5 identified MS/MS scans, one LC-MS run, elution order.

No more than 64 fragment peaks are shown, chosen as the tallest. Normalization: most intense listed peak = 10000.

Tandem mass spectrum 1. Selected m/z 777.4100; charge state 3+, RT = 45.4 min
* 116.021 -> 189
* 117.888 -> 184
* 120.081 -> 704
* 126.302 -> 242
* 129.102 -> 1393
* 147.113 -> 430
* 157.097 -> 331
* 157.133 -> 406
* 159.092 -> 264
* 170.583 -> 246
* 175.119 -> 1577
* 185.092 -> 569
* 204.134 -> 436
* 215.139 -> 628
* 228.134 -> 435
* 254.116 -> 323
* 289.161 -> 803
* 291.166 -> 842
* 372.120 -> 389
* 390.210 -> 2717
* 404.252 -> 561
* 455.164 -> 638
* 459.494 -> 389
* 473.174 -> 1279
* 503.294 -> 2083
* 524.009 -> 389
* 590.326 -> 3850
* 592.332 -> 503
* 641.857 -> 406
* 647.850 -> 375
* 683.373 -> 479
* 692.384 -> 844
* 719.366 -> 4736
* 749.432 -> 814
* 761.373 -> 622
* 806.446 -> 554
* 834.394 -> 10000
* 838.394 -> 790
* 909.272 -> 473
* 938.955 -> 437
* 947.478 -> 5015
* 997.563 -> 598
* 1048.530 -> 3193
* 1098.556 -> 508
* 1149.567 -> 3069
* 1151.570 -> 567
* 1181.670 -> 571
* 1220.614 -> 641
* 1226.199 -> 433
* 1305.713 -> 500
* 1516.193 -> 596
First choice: PSSQKRAIELATTLDESLTNR [fairly confident, 90%]
Mods: none
Assigned peaks:
* 116.021 -> 189 <unknown>
* 117.888 -> 184 <unknown>
* 120.081 -> 704 <unknown>
* 126.302 -> 242 <unknown>
* 129.102 -> 1393 <unknown>
* 147.113 -> 430 <unknown>
* 157.097 -> 331 <a2>
* 157.133 -> 406 <unknown>
* 159.092 -> 264 <unknown>
* 170.583 -> 246 <unknown>
* 175.119 -> 1577 <y1>
* 185.092 -> 569 <b2>
* 204.134 -> 436 <unknown>
* 215.139 -> 628 <internal TL>
* 228.134 -> 435 <unknown>
* 254.116 -> 323 <b3-H2O>
* 289.161 -> 803 <y2>
* 291.166 -> 842 <unknown>
* 372.120 -> 389 <unknown>
* 390.210 -> 2717 <y3>
* 404.252 -> 561 <unknown>
* 455.164 -> 638 <unknown>
* 459.494 -> 389 <unknown>
* 473.174 -> 1279 <unknown>
* 503.294 -> 2083 <y4>
* 524.009 -> 389 <unknown>
* 590.326 -> 3850 <y5>
* 592.332 -> 503 <unknown>
* 641.857 -> 406 <b12²⁺>
* 647.850 -> 375 <unknown>
* 683.373 -> 479 <b13-H2O²⁺>
* 692.384 -> 844 <b13²⁺>
* 719.366 -> 4736 <y6>
* 749.432 -> 814 <unknown>
* 761.373 -> 622 <unknown>
* 806.446 -> 554 <b15²⁺>
* 834.394 -> 10000 <y7>
* 838.394 -> 790 <unknown>
* 909.272 -> 473 <unknown>
* 938.955 -> 437 <unknown>
* 947.478 -> 5015 <y8>
* 997.563 -> 598 <unknown>
* 1048.530 -> 3193 <y9>
* 1098.556 -> 508 <unknown>
* 1149.567 -> 3069 <y10>
* 1151.570 -> 567 <unknown>
* 1181.670 -> 571 <b11>
* 1220.614 -> 641 <y11>
* 1226.199 -> 433 <unknown>
* 1305.713 -> 500 <unknown>
* 1516.193 -> 596 <unknown>

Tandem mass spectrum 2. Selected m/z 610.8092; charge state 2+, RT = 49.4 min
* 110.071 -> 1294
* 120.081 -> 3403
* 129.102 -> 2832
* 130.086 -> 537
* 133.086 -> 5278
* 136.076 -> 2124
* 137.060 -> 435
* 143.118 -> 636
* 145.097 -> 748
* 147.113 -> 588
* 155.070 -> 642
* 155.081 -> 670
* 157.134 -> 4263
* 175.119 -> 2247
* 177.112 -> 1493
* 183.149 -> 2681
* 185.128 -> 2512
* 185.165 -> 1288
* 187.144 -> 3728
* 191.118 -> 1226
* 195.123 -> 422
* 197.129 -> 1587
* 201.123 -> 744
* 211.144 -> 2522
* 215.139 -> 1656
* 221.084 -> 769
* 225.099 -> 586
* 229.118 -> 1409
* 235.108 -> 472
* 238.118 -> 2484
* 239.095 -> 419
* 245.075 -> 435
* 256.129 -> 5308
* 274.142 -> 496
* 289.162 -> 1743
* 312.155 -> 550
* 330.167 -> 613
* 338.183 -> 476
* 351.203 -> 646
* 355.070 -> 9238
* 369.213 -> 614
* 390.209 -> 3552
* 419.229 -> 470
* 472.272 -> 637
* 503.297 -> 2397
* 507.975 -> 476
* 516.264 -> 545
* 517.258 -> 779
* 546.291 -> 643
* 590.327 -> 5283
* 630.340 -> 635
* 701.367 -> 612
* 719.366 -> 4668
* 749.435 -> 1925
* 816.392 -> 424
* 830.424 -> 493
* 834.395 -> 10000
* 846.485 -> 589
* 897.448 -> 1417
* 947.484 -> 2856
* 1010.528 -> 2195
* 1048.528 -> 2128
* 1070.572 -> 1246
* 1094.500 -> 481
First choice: ATTLDESLTNR [confident, 99%]
Mods: none
Assigned peaks:
* 110.071 -> 1294 <unknown>
* 120.081 -> 3403 <unknown>
* 129.102 -> 2832 <unknown>
* 130.086 -> 537 <unknown>
* 133.086 -> 5278 <unknown>
* 136.076 -> 2124 <unknown>
* 137.060 -> 435 <unknown>
* 143.118 -> 636 <unknown>
* 145.097 -> 748 <a2>
* 147.113 -> 588 <unknown>
* 155.070 -> 642 <unknown>
* 155.081 -> 670 <b2-H2O>
* 157.134 -> 4263 <unknown>
* 175.119 -> 2247 <y1>
* 177.112 -> 1493 <unknown>
* 183.149 -> 2681 <unknown>
* 185.128 -> 2512 <unknown>
* 185.165 -> 1288 <unknown>
* 187.144 -> 3728 <unknown>
* 191.118 -> 1226 <unknown>
* 195.123 -> 422 <unknown>
* 197.129 -> 1587 <unknown>
* 201.123 -> 744 <unknown>
* 211.144 -> 2522 <unknown>
* 215.139 -> 1656 <unknown>
* 221.084 -> 769 <unknown>
* 225.099 -> 586 <unknown>
* 229.118 -> 1409 <unknown>
* 235.108 -> 472 <unknown>
* 238.118 -> 2484 <unknown>
* 239.095 -> 419 <unknown>
* 245.075 -> 435 <unknown>
* 256.129 -> 5308 <b3-H2O>
* 274.142 -> 496 <b3>
* 289.162 -> 1743 <y2>
* 312.155 -> 550 <internal TLD-H2O>
* 330.167 -> 613 <internal TLD>
* 338.183 -> 476 <unknown>
* 351.203 -> 646 <unknown>
* 355.070 -> 9238 <unknown>
* 369.213 -> 614 <b4-H2O>
* 390.209 -> 3552 <y3>
* 419.229 -> 470 <unknown>
* 472.272 -> 637 <unknown>
* 503.297 -> 2397 <y4>
* 507.975 -> 476 <unknown>
* 516.264 -> 545 <y9-NH3²⁺>
* 517.258 -> 779 <unknown>
* 546.291 -> 643 <unknown>
* 590.327 -> 5283 <y5>
* 630.340 -> 635 <unknown>
* 701.367 -> 612 <y6-H2O>
* 719.366 -> 4668 <y6>
* 749.435 -> 1925 <unknown>
* 816.392 -> 424 <y7-H2O>
* 830.424 -> 493 <unknown>
* 834.395 -> 10000 <y7>
* 846.485 -> 589 <unknown>
* 897.448 -> 1417 <unknown>
* 947.484 -> 2856 <y8>
* 1010.528 -> 2195 <unknown>
* 1048.528 -> 2128 <y9>
* 1070.572 -> 1246 <unknown>
* 1094.500 -> 481 <unknown>

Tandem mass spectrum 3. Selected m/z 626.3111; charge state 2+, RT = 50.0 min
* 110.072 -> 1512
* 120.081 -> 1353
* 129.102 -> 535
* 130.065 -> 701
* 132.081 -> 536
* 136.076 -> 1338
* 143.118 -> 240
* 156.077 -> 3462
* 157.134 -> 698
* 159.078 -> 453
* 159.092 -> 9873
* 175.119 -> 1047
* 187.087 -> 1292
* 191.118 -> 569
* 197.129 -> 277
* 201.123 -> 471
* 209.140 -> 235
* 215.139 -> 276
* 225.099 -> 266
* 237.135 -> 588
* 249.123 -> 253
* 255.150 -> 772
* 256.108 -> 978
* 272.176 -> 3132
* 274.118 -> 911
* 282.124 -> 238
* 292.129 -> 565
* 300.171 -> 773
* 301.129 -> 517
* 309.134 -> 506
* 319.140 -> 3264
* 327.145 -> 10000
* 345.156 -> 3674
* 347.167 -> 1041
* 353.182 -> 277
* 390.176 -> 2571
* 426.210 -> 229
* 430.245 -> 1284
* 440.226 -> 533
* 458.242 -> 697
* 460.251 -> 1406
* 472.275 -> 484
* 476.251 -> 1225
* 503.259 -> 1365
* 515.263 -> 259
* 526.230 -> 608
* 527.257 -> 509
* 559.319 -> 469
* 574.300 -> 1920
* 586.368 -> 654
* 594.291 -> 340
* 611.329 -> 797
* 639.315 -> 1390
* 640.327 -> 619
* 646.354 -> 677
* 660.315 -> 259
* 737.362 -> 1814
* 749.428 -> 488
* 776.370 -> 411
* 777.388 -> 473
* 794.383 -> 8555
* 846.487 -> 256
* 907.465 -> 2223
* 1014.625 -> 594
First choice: ASWIGYAIAYH [confident, 99%]
Mods: none
Assigned peaks:
* 110.072 -> 1512 <Imm-H>
* 120.081 -> 1353 <unknown>
* 129.102 -> 535 <unknown>
* 130.065 -> 701 <unknown>
* 132.081 -> 536 <unknown>
* 136.076 -> 1338 <Imm-Y>
* 143.118 -> 240 <unknown>
* 156.077 -> 3462 <y1>
* 157.134 -> 698 <unknown>
* 159.078 -> 453 <b2>
* 159.092 -> 9873 <Imm-W>
* 175.119 -> 1047 <unknown>
* 187.087 -> 1292 <unknown>
* 191.118 -> 569 <unknown>
* 197.129 -> 277 <unknown>
* 201.123 -> 471 <unknown>
* 209.140 -> 235 <unknown>
* 215.139 -> 276 <unknown>
* 225.099 -> 266 <unknown>
* 237.135 -> 588 <unknown>
* 249.123 -> 253 <unknown>
* 255.150 -> 772 <unknown>
* 256.108 -> 978 <internal SW-H2O>
* 272.176 -> 3132 <internal WI-CO>
* 274.118 -> 911 <internal SW>
* 282.124 -> 238 <unknown>
* 292.129 -> 565 <internal GYA>
* 300.171 -> 773 <internal WI>
* 301.129 -> 517 <y2-H2O>
* 309.134 -> 506 <unknown>
* 319.140 -> 3264 <y2>
* 327.145 -> 10000 <b3-H2O>
* 345.156 -> 3674 <b3>
* 347.167 -> 1041 <unknown>
* 353.182 -> 277 <unknown>
* 390.176 -> 2571 <y3>
* 426.210 -> 229 <unknown>
* 430.245 -> 1284 <a4>
* 440.226 -> 533 <b4-H2O>
* 458.242 -> 697 <b4>
* 460.251 -> 1406 <unknown>
* 472.275 -> 484 <unknown>
* 476.251 -> 1225 <unknown>
* 503.259 -> 1365 <y4>
* 515.263 -> 259 <b5>
* 526.230 -> 608 <unknown>
* 527.257 -> 509 <unknown>
* 559.319 -> 469 <unknown>
* 574.300 -> 1920 <y5>
* 586.368 -> 654 <unknown>
* 594.291 -> 340 <unknown>
* 611.329 -> 797 <unknown>
* 639.315 -> 1390 <unknown>
* 640.327 -> 619 <unknown>
* 646.354 -> 677 <unknown>
* 660.315 -> 259 <b6-H2O>
* 737.362 -> 1814 <y6>
* 749.428 -> 488 <unknown>
* 776.370 -> 411 <unknown>
* 777.388 -> 473 <unknown>
* 794.383 -> 8555 <y7>
* 846.487 -> 256 <unknown>
* 907.465 -> 2223 <y8>
* 1014.625 -> 594 <unknown>

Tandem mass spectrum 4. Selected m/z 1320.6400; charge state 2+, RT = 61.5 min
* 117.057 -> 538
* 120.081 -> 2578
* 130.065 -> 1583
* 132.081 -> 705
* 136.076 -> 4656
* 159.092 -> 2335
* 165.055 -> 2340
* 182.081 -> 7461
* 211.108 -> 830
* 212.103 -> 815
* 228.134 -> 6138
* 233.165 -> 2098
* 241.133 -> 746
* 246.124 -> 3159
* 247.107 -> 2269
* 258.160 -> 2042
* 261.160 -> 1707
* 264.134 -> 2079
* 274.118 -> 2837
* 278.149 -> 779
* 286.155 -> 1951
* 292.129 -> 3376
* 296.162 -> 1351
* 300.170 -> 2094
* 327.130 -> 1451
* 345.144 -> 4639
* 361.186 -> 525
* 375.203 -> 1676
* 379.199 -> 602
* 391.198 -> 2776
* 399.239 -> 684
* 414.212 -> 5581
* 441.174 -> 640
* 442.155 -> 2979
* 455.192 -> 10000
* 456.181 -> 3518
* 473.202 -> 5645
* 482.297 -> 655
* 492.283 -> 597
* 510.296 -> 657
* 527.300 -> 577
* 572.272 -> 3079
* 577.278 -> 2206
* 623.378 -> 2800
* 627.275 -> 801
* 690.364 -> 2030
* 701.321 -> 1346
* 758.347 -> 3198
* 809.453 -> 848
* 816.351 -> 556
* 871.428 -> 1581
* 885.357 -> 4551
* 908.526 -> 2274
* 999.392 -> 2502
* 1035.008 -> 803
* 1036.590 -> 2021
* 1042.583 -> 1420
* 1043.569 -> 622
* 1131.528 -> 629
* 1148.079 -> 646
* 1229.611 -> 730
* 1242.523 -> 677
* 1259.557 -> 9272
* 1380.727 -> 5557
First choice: LFNPNDDGKEEPPTTLLWVQYY selected as M+1 [fairly confident, 90%]
Mods: none
Assigned peaks:
* 117.057 -> 538 <unknown>
* 120.081 -> 2578 <Imm-F>
* 130.065 -> 1583 <unknown>
* 132.081 -> 705 <unknown>
* 136.076 -> 4656 <Imm-Y>
* 159.092 -> 2335 <Imm-W>
* 165.055 -> 2340 <unknown>
* 182.081 -> 7461 <y1>
* 211.108 -> 830 <unknown>
* 212.103 -> 815 <internal NP>
* 228.134 -> 6138 <internal VQ>
* 233.165 -> 2098 <a2>
* 241.133 -> 746 <unknown>
* 246.124 -> 3159 <unknown>
* 247.107 -> 2269 <unknown>
* 258.160 -> 2042 <internal WV-CO>
* 261.160 -> 1707 <b2>
* 264.134 -> 2079 <internal QY-CO>
* 274.118 -> 2837 <unknown>
* 278.149 -> 779 <internal PPT-H2O>
* 286.155 -> 1951 <internal WV>
* 292.129 -> 3376 <internal QY>
* 296.162 -> 1351 <internal PPT>
* 300.170 -> 2094 <internal LW>
* 327.130 -> 1451 <internal PND>
* 345.144 -> 4639 <y2>
* 361.186 -> 525 <unknown>
* 375.203 -> 1676 <b3>
* 379.199 -> 602 <unknown>
* 391.198 -> 2776 <internal VQY>
* 399.239 -> 684 <internal LWV>
* 414.212 -> 5581 <internal WVQ>
* 441.174 -> 640 <internal NPND>
* 442.155 -> 2979 <internal PNDD>
* 455.192 -> 10000 <y3-H2O>
* 456.181 -> 3518 <y3-NH3>
* 473.202 -> 5645 <y3>
* 482.297 -> 655 <unknown>
* 492.283 -> 597 <unknown>
* 510.296 -> 657 <unknown>
* 527.300 -> 577 <internal LWVQ>
* 572.272 -> 3079 <y4>
* 577.278 -> 2206 <internal WVQY>
* 623.378 -> 2800 <internal PPTTLL>
* 627.275 -> 801 <internal PNDDGK>
* 690.364 -> 2030 <unknown>
* 701.321 -> 1346 <b6>
* 758.347 -> 3198 <y5>
* 809.453 -> 848 <unknown>
* 816.351 -> 556 <b7>
* 871.428 -> 1581 <y6>
* 885.357 -> 4551 <unknown>
* 908.526 -> 2274 <unknown>
* 999.392 -> 2502 <unknown>
* 1035.008 -> 803 <unknown>
* 1036.590 -> 2021 <unknown>
* 1042.583 -> 1420 <unknown>
* 1043.569 -> 622 <unknown>
* 1131.528 -> 629 <unknown>
* 1148.079 -> 646 <b20²⁺>
* 1229.611 -> 730 <b21²⁺>
* 1242.523 -> 677 <b11-NH3>
* 1259.557 -> 9272 <b11>
* 1380.727 -> 5557 <y11>

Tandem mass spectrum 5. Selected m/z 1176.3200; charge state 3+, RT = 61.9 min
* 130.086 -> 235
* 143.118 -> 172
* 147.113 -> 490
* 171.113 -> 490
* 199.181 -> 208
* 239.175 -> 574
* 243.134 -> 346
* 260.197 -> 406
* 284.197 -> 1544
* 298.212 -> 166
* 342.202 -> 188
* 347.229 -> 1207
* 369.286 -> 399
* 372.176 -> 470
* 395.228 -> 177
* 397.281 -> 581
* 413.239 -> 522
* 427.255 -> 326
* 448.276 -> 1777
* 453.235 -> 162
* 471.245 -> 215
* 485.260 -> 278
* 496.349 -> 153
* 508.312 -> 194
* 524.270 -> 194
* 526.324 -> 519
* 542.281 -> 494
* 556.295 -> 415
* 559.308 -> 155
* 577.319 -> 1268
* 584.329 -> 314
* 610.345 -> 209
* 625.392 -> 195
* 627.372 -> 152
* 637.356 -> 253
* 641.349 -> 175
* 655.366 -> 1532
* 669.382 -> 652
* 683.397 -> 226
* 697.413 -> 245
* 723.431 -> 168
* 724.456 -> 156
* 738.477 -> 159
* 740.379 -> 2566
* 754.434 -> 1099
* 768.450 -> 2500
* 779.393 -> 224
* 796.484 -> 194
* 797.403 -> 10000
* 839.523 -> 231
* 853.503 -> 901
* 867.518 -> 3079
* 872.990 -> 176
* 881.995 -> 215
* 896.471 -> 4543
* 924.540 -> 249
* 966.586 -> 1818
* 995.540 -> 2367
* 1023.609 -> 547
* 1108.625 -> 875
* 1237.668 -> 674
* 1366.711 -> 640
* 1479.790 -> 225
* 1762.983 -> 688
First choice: [+42.0106]-VFNTLRSLYKDKEKVAIIEELVVGYETSLK [fairly confident, 90%]
Mods: acetylation on the N-terminus
Assigned peaks:
* 130.086 -> 235 <y1-NH3>
* 143.118 -> 172 <internal VA-CO>
* 147.113 -> 490 <y1>
* 171.113 -> 490 <internal VA>
* 199.181 -> 208 <unknown>
* 239.175 -> 574 <unknown>
* 243.134 -> 346 <internal IE>
* 260.197 -> 406 <y2>
* 284.197 -> 1544 <internal VAI>
* 298.212 -> 166 <internal AII>
* 342.202 -> 188 <internal ELV>
* 347.229 -> 1207 <y3>
* 369.286 -> 399 <unknown>
* 372.176 -> 470 <internal IEE>
* 395.228 -> 177 <unknown>
* 397.281 -> 581 <internal VAII>
* 413.239 -> 522 <unknown>
* 427.255 -> 326 <internal AIIE>
* 448.276 -> 1777 <y4>
* 453.235 -> 162 <unknown>
* 471.245 -> 215 <internal EELV>
* 485.260 -> 278 <internal IIEE>
* 496.349 -> 153 <unknown>
* 508.312 -> 194 <unknown>
* 524.270 -> 194 <unknown>
* 526.324 -> 519 <unknown>
* 542.281 -> 494 <unknown>
* 556.295 -> 415 <unknown>
* 559.308 -> 155 <y5-H2O>
* 577.319 -> 1268 <y5>
* 584.329 -> 314 <unknown>
* 610.345 -> 209 <unknown>
* 625.392 -> 195 <unknown>
* 627.372 -> 152 <unknown>
* 637.356 -> 253 <unknown>
* 641.349 -> 175 <unknown>
* 655.366 -> 1532 <unknown>
* 669.382 -> 652 <unknown>
* 683.397 -> 226 <unknown>
* 697.413 -> 245 <unknown>
* 723.431 -> 168 <unknown>
* 724.456 -> 156 <unknown>
* 738.477 -> 159 <unknown>
* 740.379 -> 2566 <y6>
* 754.434 -> 1099 <unknown>
* 768.450 -> 2500 <unknown>
* 779.393 -> 224 <y7-H2O>
* 796.484 -> 194 <unknown>
* 797.403 -> 10000 <y7>
* 839.523 -> 231 <unknown>
* 853.503 -> 901 <unknown>
* 867.518 -> 3079 <unknown>
* 872.990 -> 176 <y16-H2O²⁺>
* 881.995 -> 215 <y16²⁺>
* 896.471 -> 4543 <y8>
* 924.540 -> 249 <unknown>
* 966.586 -> 1818 <unknown>
* 995.540 -> 2367 <y9>
* 1023.609 -> 547 <unknown>
* 1108.625 -> 875 <y10>
* 1237.668 -> 674 <y11>
* 1366.711 -> 640 <y12>
* 1479.790 -> 225 <y13>
* 1762.983 -> 688 <y16>

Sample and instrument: Taxon: Homo sapiens. How were the ions fragmented? By HCD.